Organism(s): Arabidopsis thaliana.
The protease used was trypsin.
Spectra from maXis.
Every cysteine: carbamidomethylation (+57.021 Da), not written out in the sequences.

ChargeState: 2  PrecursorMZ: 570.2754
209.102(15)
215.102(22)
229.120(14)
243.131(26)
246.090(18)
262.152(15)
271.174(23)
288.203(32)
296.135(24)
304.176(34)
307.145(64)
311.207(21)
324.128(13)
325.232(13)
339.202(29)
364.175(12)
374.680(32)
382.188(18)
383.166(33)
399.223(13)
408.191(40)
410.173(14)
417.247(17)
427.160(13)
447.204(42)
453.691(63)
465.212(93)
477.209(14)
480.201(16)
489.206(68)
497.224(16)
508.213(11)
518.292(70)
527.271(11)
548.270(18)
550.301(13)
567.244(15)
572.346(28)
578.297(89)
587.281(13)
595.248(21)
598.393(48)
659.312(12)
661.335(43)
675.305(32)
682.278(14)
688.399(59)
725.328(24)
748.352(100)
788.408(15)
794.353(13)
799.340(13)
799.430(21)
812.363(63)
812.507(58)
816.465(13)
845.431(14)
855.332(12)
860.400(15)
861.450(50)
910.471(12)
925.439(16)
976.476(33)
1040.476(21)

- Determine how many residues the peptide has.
  10 residues.

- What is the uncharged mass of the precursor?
  First m/z − 1.00728, then × 2: 1138.536 Da.

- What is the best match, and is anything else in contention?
  VDLSM[Oxidation]LGTCK, 0.99

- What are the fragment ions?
    215.102 b2
  307.145 y2
  408.191 y3
  447.204 y4-H2O
  465.212 y4
  578.297 y5
  661.335 y6-CH4SO
  725.328 y6
  794.353 y7-H2O
  812.363 y7
  861.450 y8-CH4SO
  925.439 y8
  976.476 y9-CH4SO
  1040.476 y9

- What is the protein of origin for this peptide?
  Chaperonin CPN60, mitochondrial (CPN60, P29197), residues 342 to 351; number of other genes with the same peptide: 1.

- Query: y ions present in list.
  y2, y3, y4, y5, y6, y7, y8 and y9.

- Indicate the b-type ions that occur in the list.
  b2.

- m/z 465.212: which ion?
  The peak at m/z 465.212 is y4: the last 4 residues (GTCK), charge 1+.